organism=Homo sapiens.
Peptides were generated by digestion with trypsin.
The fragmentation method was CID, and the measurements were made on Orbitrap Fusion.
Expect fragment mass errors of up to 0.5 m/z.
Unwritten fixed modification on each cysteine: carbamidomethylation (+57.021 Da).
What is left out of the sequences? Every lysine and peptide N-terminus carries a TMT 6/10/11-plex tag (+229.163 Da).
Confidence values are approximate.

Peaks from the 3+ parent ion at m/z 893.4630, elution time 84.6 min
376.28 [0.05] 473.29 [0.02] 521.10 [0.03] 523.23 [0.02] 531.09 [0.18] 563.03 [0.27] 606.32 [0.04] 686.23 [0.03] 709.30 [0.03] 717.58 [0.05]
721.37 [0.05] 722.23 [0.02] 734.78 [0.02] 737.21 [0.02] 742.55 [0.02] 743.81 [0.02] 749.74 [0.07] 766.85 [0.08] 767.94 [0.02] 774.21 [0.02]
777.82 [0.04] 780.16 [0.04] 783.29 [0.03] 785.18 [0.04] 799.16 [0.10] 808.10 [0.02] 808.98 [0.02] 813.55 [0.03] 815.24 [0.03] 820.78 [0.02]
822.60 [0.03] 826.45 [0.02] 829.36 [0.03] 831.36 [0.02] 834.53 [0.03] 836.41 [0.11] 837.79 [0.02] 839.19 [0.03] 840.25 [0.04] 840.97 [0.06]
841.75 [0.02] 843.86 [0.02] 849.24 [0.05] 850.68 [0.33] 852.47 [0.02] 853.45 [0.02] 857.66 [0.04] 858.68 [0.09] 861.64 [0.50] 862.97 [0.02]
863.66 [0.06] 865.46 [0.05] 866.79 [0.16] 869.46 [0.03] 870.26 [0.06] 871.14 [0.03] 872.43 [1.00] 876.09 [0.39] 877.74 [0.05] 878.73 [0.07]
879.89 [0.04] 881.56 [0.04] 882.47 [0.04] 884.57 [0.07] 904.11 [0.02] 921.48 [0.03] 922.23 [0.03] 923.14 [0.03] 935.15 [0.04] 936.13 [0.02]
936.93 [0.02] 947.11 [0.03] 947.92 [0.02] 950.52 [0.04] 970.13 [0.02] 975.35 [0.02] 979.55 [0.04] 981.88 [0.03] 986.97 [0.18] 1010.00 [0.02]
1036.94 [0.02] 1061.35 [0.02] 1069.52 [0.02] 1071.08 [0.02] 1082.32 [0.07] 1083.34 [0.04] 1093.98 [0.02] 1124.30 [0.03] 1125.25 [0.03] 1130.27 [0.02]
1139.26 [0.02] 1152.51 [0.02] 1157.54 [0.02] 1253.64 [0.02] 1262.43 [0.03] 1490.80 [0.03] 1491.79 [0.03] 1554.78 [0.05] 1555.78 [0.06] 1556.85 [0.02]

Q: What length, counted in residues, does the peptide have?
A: It contains 16 residues.

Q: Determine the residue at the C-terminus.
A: K (lysine).

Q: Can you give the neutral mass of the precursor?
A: That works out to 2677.367 Da: (m/z − 1.00728) × 3.

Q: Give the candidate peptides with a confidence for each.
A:
1) KFM[+15.9949]QDPM[+15.9949]EVFVDDETK - 0.99

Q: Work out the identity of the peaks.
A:
- y1, 376.28
- y3, 606.32
- y4, 721.37
- y5, 836.41
- y11, 1554.78
- b3, 881.56
- b5++, 563.03
- b9++, 799.16
- b10++, 872.43
- b12++, 979.55
- y4 iso1, 722.23
- y11 iso1, 1555.78

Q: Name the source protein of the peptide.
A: ATP-dependent RNA helicase DDX39A (DDX39A, O00148), residues 240 to 255.